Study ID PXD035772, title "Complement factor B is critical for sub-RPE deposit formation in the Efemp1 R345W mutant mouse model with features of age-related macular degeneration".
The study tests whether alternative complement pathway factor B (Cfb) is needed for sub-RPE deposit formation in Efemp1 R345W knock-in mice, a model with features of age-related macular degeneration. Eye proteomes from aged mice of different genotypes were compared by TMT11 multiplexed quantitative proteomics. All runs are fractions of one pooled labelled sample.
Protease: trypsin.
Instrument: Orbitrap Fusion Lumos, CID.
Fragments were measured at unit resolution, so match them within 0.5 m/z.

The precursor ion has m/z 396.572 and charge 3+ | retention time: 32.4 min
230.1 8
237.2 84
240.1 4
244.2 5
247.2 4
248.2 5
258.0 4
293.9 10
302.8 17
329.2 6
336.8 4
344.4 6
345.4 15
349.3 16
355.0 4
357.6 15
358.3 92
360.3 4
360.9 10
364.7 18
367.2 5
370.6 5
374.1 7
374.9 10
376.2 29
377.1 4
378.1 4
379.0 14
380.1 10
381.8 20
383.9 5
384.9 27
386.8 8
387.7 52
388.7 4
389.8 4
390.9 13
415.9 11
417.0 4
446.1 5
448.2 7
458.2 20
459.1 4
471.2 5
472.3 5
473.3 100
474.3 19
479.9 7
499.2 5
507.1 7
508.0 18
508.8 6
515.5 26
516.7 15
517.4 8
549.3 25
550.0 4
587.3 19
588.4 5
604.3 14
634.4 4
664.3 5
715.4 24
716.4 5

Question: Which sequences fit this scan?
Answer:
- (+229.16)-DGAELPK(+229.16) (prob. 85%)

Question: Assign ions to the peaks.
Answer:
| m/z | ion |
|---|---|
| 473.3 | y2+ |
| 237.2 | y2++ or b3++ |
| 376.2 | y1+ |
| 715.4 | b5+ or y4+ |
| 474.3 | y2+ isotope |
| 349.3 | b5-H2O++ or y4-H2O++ |
| 390.9 | precursor-H2O+++ |
| 293.9 | y3++ |
| 377.1 | y1+ isotope |

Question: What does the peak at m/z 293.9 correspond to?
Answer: At m/z 293.9 the ion is y3++, which denotes the last 3 residues (LPK), charge 2+.

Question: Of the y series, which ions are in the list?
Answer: y1, y2 and y3.

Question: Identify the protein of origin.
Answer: NF-kappa-B inhibitor-interacting Ras-like protein 2 (Nkiras2, Q9CR56), residues 67 to 73.

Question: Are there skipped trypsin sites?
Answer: It has none.